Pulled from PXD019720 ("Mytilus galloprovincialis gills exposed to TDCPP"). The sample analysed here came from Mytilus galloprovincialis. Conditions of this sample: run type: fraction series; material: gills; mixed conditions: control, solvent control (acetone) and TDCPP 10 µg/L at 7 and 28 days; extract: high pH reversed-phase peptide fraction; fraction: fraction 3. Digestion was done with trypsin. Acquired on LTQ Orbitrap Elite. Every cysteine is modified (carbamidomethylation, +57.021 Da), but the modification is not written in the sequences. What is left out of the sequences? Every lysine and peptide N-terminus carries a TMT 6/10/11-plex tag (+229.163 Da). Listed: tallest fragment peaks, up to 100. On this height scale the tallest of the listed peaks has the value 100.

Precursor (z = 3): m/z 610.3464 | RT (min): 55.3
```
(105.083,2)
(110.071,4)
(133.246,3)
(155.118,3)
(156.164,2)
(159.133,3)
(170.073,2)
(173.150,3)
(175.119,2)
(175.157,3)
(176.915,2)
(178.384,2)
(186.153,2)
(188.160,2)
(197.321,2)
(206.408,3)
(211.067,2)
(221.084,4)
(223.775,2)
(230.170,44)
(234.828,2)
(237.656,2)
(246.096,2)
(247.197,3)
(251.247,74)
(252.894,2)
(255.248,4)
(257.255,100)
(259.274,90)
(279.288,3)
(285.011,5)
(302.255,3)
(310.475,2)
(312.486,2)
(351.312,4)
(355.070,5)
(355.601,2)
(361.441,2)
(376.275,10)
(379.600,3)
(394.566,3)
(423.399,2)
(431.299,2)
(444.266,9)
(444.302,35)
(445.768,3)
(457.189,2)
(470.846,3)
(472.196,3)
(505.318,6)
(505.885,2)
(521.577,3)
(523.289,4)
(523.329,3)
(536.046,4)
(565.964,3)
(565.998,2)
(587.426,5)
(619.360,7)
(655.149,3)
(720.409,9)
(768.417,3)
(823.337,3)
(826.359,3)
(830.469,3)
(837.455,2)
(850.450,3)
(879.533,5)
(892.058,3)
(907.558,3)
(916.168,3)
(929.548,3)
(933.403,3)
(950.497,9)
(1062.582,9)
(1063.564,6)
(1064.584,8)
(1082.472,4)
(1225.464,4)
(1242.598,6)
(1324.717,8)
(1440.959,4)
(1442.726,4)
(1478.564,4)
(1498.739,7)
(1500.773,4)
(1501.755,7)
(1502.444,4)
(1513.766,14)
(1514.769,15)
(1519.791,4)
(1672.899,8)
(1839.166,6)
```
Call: KYETETNEK (prob. 0.90)
PTMs: only the fixed ones
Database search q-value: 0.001
Source protein: Cytoplasmic phosphatidylinositol transfer protein 1 (MGAL_10B081384, A0A8B6BHL6)
Position in protein: 237-245
Neutral mass: 1828.017 Da
Order not shown by the fragments: Y2-E3, T4-E5
Peak labels: [(230.170, "intact tag"), (376.275, "y(1)"), (950.497, "y(6)"), (720.409, "y(4)"), (1324.717, "b(7)"), (619.360, "y(3)"), (505.318, "y(2)"), (1242.598, "y(8)"), (879.533, "b(3)"), (587.426, "b(1)")]